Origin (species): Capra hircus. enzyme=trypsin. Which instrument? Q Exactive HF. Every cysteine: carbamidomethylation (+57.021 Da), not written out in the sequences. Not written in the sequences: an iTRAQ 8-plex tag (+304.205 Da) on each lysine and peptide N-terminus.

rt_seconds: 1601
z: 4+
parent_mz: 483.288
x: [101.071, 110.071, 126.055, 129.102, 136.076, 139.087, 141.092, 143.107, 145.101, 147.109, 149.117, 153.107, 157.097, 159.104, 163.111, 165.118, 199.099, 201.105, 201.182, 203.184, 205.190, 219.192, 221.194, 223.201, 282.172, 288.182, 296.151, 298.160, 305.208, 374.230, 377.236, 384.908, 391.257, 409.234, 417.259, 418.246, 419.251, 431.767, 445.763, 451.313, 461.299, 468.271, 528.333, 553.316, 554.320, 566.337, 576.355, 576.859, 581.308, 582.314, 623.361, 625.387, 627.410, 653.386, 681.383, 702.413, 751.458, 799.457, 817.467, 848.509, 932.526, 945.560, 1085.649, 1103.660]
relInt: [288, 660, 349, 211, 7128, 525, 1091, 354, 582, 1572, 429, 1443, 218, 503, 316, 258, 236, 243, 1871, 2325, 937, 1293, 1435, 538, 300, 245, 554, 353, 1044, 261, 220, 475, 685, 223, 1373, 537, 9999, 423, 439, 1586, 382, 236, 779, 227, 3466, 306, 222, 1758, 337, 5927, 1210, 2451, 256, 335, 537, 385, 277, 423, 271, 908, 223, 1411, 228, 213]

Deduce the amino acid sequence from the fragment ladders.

Precursor m/z 483.288, charge 4+, neutral mass 1929.123 Da.

y ladder, starting at 19.018 for water plus a proton, read from the C-terminus:
y1 451.313: +432.295 = K(+304.21)
y2 566.337: +115.024 = D
y3 623.361: +57.024 = G
Final y -> MH+: 1306.77 = a gap of unknown composition

Here is the b series, read from the N-terminus and starting from a proton (1.007):
b1 419.251: +418.244 = N with the terminal +304.21
b2 582.314: +163.063 = Y
b3 681.383: +99.069 = V

Joining the ladders at b 681.383 and y 623.361: 626.39 = a gap of unknown composition

So far the sequence reads NYV{626.39}GDK, with masses in place of the unread parts.

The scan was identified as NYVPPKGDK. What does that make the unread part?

The gap of 626.39 is PPK(+304.21), calculated 626.406.
Total: 1929.145 Da calculated, 1929.123 Da from the precursor.

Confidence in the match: 0.90
Annotated peaks:
| m/z | ion |
|---|---|
| 136.076 | imm Y |
| 305.208 | whole tag |
| 384.908 | y5+++ |
| 391.257 | a1 |
| 417.259 | y6+++ |
| 419.251 | b1 |
| 451.313 | y1 |
| 528.333 | y4++ |
| 554.320 | a2 |
| 566.337 | y2 |
| 576.859 | y5++ |
| 582.314 | b2 |
| 623.361 | y3 |
| 625.387 | y6++ |
| 627.410 | int. PPK |
| 653.386 | a3 |
| 681.383 | b3 |
| 799.457 | int. PPKGD |